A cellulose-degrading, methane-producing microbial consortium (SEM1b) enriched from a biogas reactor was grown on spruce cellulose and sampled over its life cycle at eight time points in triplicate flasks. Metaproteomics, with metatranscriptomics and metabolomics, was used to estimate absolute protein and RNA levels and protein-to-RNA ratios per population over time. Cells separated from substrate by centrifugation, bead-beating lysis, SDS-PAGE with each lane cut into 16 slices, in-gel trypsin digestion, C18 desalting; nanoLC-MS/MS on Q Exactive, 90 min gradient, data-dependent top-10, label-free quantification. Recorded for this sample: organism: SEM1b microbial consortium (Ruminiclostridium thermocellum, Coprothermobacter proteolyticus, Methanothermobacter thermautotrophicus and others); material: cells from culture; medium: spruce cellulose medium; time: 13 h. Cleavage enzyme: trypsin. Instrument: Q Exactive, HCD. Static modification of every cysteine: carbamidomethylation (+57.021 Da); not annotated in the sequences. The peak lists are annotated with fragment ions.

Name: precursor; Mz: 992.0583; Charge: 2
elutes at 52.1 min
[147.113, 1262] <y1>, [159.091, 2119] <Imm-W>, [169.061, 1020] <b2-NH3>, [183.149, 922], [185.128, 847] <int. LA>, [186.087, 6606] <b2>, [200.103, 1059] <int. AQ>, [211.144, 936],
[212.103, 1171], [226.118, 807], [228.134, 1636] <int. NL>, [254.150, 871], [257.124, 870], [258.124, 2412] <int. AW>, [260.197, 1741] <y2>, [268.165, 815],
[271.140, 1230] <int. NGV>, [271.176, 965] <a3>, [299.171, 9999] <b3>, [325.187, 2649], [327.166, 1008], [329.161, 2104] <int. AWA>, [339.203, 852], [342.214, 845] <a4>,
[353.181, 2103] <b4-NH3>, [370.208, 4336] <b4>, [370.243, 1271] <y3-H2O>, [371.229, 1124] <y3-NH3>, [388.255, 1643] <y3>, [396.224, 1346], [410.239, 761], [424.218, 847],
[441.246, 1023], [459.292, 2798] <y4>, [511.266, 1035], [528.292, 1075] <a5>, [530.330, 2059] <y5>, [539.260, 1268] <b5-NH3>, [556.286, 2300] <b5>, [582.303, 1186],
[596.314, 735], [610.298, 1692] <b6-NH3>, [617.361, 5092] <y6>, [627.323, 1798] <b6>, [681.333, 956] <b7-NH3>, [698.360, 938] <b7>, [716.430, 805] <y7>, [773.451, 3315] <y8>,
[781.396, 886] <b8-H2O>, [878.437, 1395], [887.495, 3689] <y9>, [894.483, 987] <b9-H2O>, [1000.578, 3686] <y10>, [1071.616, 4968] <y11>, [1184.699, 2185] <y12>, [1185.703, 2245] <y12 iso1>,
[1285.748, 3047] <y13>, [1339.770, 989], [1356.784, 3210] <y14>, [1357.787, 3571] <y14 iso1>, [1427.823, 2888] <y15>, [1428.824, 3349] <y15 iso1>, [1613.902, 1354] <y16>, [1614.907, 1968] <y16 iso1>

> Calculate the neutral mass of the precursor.
First m/z − 1.00728, then × 2: 1982.102 Da.

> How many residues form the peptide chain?
It contains 20 residues.

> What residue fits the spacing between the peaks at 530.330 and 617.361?
With a residue mass of 87.032, serine (S) matches the gap of 87.031.

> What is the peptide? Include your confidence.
{"ANLAWAATLALNGVSAAQLK": "99%"}

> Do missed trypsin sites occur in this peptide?
The peptide contains none.

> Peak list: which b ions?
b2, b3, b4, b5, b6 and b7.

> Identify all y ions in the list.
y1, y2, y3, y4, y5, y6, y7, y8, y9, y10, y11, y12, y13, y14, y15 and y16.

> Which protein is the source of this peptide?
NADH-dependent butanol dehydrogenase a (Bdh i) (COPRO5265_1098, B5Y9G2, Coprothermobacter proteolyticus), residues 241 to 260.